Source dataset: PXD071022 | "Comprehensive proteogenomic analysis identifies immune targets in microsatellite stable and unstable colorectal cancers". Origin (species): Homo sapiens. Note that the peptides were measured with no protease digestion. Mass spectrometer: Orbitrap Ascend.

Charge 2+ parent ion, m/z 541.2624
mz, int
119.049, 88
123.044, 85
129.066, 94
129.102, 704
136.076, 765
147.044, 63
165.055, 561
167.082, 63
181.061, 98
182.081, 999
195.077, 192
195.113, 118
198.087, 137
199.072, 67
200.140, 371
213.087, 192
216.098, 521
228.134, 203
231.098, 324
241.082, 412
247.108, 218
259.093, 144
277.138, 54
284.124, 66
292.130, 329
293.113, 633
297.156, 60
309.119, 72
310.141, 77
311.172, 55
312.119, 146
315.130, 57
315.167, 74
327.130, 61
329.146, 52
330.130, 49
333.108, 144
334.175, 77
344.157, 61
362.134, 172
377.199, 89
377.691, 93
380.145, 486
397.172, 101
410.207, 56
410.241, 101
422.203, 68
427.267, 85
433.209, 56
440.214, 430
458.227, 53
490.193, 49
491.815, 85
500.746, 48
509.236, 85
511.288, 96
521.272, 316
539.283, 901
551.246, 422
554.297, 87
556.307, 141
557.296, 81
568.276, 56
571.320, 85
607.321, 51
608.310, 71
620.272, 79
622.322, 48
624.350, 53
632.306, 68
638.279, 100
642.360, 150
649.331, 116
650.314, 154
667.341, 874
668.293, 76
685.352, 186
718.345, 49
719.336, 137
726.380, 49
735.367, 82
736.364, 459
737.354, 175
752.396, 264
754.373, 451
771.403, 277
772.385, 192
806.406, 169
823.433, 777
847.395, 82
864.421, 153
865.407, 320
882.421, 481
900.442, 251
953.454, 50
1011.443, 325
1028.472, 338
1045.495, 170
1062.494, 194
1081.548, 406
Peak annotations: y1 +Y 182.081; y2 +Q 310.141; y3 +S 397.172; y6 +KVQ 752.396; y7 +A 823.433; b2 +EE 259.093; b3 +A 330.130; b4 +K 458.227; b5 +V 557.296; b6 +Q 685.352; b7 +S 772.385; b8 +Q 900.442; y2-H2O 292.130; y2-NH3 293.113; y3-NH3 380.145; y6-NH3 735.367; y7-NH3 806.406; b2-H2O 241.082; b3-H2O 312.119; b4-H2O 440.214; b5-H2O 539.283; b6-H2O 667.341; b6-H2O^2 334.175; b7-H2O 754.373; b7-H2O^2 377.691; a2 231.098; internal-QS-H2O 198.087; internal-AK 200.140; internal-QS 216.098; internal-VQ 228.134; internal-VQS-H2O 297.156; internal-VQS 315.167; internal-QSQ 344.157; internal-AKVQ 427.267; immonium Y 136.076
Best hit: EEAKVQSQY
Match confidence: 99%
Modifications: none; Formula: C46H72N12O18; Theoretical neutral mass: 1080.5088 Da; Explained intensity: 53%; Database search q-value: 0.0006; Protein match: Angiomotin (AMOT, Q4VCS5); Taxon: Homo sapiens; Precursor neutral mass: 1080.510 Da